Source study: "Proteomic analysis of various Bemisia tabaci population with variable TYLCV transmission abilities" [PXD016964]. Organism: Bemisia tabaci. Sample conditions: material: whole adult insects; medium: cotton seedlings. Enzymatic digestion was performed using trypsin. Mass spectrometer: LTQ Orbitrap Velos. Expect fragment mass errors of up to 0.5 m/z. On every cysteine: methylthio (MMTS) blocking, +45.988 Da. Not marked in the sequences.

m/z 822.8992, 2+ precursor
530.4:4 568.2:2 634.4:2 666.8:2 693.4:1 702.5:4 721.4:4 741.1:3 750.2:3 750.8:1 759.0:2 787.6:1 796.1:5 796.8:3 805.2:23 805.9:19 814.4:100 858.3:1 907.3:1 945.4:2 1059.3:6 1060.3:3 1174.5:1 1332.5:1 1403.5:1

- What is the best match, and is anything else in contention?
  QIASADNSHSGSGTGKK, 0.99

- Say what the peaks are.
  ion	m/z
y11	1059.3
y15++	702.5
y11++	530.4
y8	721.4
y11 isotope	1060.3
y14++	666.8
y7	634.4
b6-H2O	568.2

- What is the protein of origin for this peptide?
  28S ribosomal protein S36, mitochondrial (BEMITA_LOCUS10432, A0A9P0AHB2), residues 35 to 51.

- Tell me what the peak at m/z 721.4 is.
  At m/z 721.4 the ion is y8, which denotes the last 8 residues (SGSGTGKK), charge 1+.

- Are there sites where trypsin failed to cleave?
  1, located after K16.

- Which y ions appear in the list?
  y7, y8, y11, y14 and y15.